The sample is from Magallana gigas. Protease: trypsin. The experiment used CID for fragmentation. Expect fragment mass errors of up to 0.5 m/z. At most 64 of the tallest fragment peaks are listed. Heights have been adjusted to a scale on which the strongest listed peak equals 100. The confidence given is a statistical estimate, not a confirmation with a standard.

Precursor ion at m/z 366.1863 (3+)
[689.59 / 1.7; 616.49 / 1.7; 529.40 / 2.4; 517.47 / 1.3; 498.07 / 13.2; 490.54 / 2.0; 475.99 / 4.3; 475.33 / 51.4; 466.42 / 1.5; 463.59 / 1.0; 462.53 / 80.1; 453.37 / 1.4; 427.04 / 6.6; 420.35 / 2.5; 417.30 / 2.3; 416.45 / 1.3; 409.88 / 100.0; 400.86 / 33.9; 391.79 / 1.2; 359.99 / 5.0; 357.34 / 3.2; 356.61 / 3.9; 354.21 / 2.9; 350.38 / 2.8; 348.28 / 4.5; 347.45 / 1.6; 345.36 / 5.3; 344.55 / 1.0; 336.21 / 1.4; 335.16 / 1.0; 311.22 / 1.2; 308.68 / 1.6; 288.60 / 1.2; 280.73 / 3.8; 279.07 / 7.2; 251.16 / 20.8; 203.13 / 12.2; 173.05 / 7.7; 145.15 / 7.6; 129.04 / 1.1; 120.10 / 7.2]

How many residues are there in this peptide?
Number of residues: 9.

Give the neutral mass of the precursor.
That works out to 1095.537 Da: (m/z − 1.00728) × 3.

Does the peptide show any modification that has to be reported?
Nope.

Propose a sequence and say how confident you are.
* FMEETVKGR	0.98

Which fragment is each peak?
y7++	409.88
y8++	475.33
y7-H2O++	400.86
a2+	251.16
b2+	279.07
y6++	345.36
y5++	280.73